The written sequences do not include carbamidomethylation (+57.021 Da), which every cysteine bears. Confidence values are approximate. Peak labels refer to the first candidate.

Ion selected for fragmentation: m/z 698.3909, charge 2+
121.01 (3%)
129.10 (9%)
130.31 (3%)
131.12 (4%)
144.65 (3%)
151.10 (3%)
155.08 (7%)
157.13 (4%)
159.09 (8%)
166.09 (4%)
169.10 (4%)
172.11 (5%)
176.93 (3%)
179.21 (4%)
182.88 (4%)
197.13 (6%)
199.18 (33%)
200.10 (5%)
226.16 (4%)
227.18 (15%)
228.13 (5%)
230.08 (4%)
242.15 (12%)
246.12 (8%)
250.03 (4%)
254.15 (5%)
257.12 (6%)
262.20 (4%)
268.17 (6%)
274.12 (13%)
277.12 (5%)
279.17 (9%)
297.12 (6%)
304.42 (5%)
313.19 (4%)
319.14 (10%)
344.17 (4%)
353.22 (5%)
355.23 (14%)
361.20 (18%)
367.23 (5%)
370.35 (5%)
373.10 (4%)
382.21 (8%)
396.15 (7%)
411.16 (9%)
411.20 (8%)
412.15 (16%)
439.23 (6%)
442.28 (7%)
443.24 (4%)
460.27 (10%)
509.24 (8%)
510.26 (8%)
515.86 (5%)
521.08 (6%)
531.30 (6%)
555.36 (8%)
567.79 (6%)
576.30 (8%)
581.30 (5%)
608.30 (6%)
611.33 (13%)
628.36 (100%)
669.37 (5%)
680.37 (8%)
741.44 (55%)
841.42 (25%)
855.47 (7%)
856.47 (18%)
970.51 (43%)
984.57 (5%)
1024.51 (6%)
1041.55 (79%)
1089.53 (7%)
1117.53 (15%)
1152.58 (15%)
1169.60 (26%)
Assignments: y2 +RW 361.20, y3 +V 460.27, y4 +A 531.30, y5 +P 628.36, y6 +L 741.44, y7 +D 856.47, y8 +N 970.51, y9 +A 1041.55, y10 +Q 1169.60, b2 +LL 227.18, b3 +Q 355.23, y2-NH3 344.17, y3-NH3 443.24, y5-NH3 611.33, y9-NH3 1024.51, y10-NH3 1152.58, y10-H2O++ 576.30, a2 199.18, internal PA 169.10, internal QA-CO 172.11, internal QA 200.10, internal ND 230.08, internal LQ 242.15, internal PAV 268.17, internal LQA 313.19, immonium W 159.09
Peptide call: LLQANDLPAVRW
Posterior probability: 99%
Theoretical neutral mass: 1394.7670 Da
Intensity explained: 60%
Cleavages seen: 9 of 11
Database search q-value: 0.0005
Source protein: T-complex protein 1 subunit epsilon (cct-5, P47209)
Residues: 312-323
Organism: Caenorhabditis elegans
Neutral mass: 1394.767 Da

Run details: The biological material was derived from Caenorhabditis elegans. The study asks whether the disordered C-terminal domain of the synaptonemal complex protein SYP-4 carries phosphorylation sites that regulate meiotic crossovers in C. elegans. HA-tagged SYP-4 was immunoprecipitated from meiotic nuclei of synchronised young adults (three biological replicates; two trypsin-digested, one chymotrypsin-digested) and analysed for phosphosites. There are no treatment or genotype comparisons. Experimental condition: strain: syp-4::ha(ie29); gfp::cosa-1(meIs8); genotype: HA-tagged SYP-4, GFP-tagged COSA-1; material: meiotic nuclei from germline; time: young adult (48 hours after L1); medium: peptone-enriched nematode growth medium with E. coli OP50; treatment: bait: anti-HA antibody (SYP-4::HA); extract: anti-HA immunoprecipitation, in-gel digestion. Peptides were generated by digestion with chymotrypsin.